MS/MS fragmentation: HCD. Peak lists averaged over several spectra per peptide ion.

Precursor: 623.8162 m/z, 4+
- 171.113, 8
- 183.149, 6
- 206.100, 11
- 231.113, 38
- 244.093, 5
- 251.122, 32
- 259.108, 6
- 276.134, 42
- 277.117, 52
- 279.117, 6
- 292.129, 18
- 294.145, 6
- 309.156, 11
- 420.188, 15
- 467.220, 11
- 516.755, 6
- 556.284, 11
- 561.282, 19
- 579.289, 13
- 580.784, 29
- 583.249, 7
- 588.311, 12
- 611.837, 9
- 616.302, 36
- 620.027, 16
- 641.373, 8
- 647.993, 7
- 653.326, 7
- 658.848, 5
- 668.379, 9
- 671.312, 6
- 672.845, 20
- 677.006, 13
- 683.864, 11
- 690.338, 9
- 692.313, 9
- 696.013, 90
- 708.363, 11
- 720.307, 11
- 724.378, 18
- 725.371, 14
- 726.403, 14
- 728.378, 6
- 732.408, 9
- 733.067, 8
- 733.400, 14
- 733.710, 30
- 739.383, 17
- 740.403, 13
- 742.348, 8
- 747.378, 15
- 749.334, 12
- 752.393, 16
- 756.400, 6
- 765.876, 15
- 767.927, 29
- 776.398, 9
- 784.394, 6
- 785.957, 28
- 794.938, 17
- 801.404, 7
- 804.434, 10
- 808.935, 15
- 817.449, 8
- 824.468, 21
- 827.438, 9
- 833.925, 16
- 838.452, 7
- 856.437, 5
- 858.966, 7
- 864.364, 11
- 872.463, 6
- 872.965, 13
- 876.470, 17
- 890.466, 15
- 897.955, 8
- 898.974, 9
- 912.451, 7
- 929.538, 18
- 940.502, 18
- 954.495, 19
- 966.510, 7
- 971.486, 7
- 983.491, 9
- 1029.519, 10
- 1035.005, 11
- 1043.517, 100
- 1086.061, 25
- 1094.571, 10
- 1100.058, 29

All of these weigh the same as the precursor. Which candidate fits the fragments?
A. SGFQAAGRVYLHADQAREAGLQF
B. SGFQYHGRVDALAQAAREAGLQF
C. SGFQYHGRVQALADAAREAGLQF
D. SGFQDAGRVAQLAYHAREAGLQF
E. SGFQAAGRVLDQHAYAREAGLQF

C, which is SGFQYHGRVQALADAAREAGLQF.

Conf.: confident, 99%
Assigned peaks: y(2)-H2O = 276.13 | y(2)-NH3 = 277.12 | b(3) = 292.13 | y(2) = 294.15 | b(4) = 420.19 | b(8)^2 = 467.22 | b(9)^2 = 516.76 | b(10)^2 = 580.78 | b(5) = 583.25 | b(11)^2 = 616.30 | b(18)^3 = 653.33 | b(12)^2 = 672.85 | b(19)^3 = 677.01 | a(6) = 692.31 | b(20)^3 = 696.01 | b(13)^2 = 708.36 | b(6) = 720.31 | b(21)^3 = 733.71 | b(14)^2 = 765.88 | b(22)^3 = 776.40 | b(20)-NH3^2 = 1035.01 | b(20)^2 = 1043.52 | b(21)^2 = 1100.06